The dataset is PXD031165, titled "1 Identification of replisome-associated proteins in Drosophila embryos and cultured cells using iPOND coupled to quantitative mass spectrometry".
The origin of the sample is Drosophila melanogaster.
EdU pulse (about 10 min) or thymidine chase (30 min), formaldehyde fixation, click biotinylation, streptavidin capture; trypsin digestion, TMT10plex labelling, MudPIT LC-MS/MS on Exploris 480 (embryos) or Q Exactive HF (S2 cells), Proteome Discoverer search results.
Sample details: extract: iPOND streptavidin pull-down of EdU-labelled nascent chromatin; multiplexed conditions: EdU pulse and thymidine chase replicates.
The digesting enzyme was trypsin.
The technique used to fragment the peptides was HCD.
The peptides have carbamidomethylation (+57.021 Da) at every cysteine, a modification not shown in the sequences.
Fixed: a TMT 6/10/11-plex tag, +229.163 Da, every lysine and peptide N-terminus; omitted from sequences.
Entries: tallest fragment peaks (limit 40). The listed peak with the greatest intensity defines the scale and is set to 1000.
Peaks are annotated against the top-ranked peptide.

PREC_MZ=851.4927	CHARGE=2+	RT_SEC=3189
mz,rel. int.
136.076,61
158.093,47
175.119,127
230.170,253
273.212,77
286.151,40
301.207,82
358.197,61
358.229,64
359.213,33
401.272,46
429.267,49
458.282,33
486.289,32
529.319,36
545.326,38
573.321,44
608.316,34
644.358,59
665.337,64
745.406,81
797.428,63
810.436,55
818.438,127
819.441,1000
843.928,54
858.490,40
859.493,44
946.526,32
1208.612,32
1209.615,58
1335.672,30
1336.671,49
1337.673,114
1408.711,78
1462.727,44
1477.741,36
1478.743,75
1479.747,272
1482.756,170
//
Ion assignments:
230.170,whole tag
359.213,b1
458.282,b2
529.319,b3
Best candidate: EVAPTTGEAIQK
Probability: 0.90
PTMs: only the fixed ones | Formula: C69[13C]8H130N16[15N]2O24 | Monoisotopic mass: 1700.9714 Da | Precursor error: -0.4 ppm | Cleavages seen: 3 of 11 | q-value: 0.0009 | From protein: Charged multivesicular body protein 4 (shrb, Q8T0Q4) | Measured neutral mass: 1700.971 Da | Order not fixed by the main ion series: P4-K12